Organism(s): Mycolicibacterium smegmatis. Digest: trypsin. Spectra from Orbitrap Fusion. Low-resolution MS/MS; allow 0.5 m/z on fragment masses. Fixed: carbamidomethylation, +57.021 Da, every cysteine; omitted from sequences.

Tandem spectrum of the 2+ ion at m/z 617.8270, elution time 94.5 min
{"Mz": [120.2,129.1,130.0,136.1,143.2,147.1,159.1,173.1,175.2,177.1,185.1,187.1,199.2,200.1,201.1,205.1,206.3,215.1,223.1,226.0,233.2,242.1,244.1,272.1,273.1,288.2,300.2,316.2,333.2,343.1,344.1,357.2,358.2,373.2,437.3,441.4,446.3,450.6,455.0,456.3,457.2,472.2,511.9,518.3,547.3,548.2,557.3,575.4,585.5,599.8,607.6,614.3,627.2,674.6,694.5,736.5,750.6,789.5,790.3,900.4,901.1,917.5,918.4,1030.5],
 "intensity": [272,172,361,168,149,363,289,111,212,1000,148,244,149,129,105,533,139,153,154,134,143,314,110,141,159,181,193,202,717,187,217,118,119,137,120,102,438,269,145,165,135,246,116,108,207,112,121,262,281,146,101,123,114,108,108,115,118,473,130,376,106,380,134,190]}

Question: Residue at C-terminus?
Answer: Residue: lysine (K).

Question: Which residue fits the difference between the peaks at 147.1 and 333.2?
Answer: Gap 186.1: tryptophan (W), residue mass 186.1.

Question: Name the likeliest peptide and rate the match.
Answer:
1. GFLQDVEIWK, 99%

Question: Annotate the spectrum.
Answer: imm F = 120.2, y1-H2O = 129.1, y1 = 147.1, imm W = 159.1, a2 = 177.1, b2-H2O = 187.1, b2 = 205.1, b3-H2O = 300.2, y2-NH3 = 316.2, y2 = 333.2, y3 or b4 = 446.3, y4-H2O = 557.3, y4 = 575.4, y6 = 789.5, y6 M+1 = 790.3, y7 = 917.5, y7 M+1 = 918.4, y8 = 1030.5

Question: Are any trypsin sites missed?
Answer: The peptide contains none.